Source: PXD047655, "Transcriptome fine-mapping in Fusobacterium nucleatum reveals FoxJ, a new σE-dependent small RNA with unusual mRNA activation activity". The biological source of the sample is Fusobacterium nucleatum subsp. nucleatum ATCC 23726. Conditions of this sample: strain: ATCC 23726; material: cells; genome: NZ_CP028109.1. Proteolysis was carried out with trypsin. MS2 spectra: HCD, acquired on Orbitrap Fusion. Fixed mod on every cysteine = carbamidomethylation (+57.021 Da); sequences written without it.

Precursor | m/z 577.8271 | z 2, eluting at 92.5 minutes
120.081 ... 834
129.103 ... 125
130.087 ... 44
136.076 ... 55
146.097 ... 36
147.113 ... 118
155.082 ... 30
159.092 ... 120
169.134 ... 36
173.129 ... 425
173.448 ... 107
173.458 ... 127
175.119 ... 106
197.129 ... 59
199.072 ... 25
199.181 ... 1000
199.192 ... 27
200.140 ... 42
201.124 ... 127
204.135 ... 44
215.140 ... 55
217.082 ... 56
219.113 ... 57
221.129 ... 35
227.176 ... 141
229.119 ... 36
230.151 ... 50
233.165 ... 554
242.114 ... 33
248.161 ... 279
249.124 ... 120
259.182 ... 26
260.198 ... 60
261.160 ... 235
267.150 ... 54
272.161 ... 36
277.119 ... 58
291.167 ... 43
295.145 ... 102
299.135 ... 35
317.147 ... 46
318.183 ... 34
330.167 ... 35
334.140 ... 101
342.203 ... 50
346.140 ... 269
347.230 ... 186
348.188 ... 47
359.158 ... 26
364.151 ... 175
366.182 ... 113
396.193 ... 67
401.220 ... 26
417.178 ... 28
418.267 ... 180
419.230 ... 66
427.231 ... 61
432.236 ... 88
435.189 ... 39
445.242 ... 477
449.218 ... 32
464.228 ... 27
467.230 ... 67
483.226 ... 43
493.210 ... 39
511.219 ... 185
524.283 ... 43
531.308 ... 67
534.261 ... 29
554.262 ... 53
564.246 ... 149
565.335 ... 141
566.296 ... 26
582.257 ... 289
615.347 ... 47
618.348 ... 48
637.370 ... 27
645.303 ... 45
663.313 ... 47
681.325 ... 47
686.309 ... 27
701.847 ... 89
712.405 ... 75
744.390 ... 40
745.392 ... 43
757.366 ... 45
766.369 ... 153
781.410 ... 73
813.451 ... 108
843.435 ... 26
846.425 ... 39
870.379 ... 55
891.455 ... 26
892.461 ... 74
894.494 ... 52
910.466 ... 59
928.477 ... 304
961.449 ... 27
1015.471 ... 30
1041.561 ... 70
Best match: IIDTFFAVTK
P(correct): 99%
Molecular formula: C56H87N11O15
Mass error: +1.2 ppm
Intensity explained: 46%
Protein's organism: Fusobacterium nucleatum
Fragment ions:
| m/z | ion |
|---|---|
| 147.113 | y1 |
| 248.161 | y2 |
| 347.230 | y3 |
| 418.267 | y4 |
| 565.335 | y5 |
| 712.405 | y6 |
| 813.451 | y7 |
| 928.477 | y8 |
| 1041.561 | y9 |
| 227.176 | b2 |
| 342.203 | b3 |
| 129.103 | y1-H2O |
| 130.087 | y1-NH3 |
| 230.151 | y2-H2O |
| 348.188 | y6-NH3 2+ |
| 910.466 | y8-H2O |
| 199.181 | a2 |
| 272.161 | int(AVT) |
| 318.183 | int(FAV) |
| 346.140 | int(DTF-H2O) |
| 364.151 | int(DTF) |
| 366.182 | int(FFA) |
| 396.193 | int(TFF) |
| 419.230 | int(FAVT) |
| 467.230 | int(TFFA) |
| 511.219 | int(DTFF) |
| 120.081 | imm F |
Likely co-fragmented peptide: SIELGRDDEWVWAR [z=3] - y1 175.119, b2 201.124, b3 330.167, y3 432.236, y4 531.308, y6 846.425, y7 961.449, b9 1015.471